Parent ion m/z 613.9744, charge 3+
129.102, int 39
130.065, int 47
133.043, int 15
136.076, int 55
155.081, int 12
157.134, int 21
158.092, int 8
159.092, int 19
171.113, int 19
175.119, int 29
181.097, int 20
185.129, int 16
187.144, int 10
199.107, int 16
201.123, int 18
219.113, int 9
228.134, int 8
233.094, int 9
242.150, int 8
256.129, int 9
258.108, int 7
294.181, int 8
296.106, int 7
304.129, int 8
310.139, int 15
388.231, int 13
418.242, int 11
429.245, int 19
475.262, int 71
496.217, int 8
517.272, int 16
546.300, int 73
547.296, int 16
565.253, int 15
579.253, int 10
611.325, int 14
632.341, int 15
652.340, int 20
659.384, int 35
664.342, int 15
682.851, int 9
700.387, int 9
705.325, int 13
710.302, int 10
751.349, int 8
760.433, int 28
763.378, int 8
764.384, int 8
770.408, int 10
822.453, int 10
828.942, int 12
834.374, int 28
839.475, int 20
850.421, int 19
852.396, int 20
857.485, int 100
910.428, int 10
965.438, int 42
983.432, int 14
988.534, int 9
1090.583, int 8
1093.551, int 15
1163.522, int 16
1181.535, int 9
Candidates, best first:
  PGTPPDWTMPTLAGGSVR [99%]
Modifications: none; Chemical formula: C81H126N22O25S; Calculated monoisotopic mass: 1838.8985 Da; Precursor mass error: +1.5 ppm; Intensity explained: 56%; Bonds covered: 11 of 17; Protein match: Acetyltransferase (FRAAL4370, Q0RHL4); Residues: 2-19; Protein's organism: Frankia alni; Measured neutral mass: 1838.901 Da; Order not shown by the fragments: P1-G2, P4-W7, G15-V17
Peak labels: [(857.49, "y9"), (546.30, "y6"), (475.26, "y5"), (659.38, "y7"), (175.12, "y1"), (760.43, "y8"), (834.37, "b8-H2O"), (157.13, "int. LA-CO"), (181.10, "int. TP-H2O"), (839.48, "y9-H2O"), (852.40, "b8"), (429.25, "y9²⁺"), (171.11, "int. TP-CO"), (159.09, "imm(W)"), (185.13, "int. LA"), (199.11, "int. TP"), (1163.52, "b11-H2O"), (310.14, "int. PPD"), (983.43, "b9"), (155.08, "b2"), (418.24, "y4"), (256.13, "b3"), (233.09, "int. TM"), (988.53, "y10"), (1181.54, "b11"), (242.15, "int. LAG"), (751.35, "b7"), (496.22, "int. PPDW"), (228.13, "a3"), (158.09, "y1-NH3")]

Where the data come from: Species sampled: Frankia alni ACN14a. The sample: strain: ACN14a. The protease used was trypsin. These spectra were measured on Q Exactive.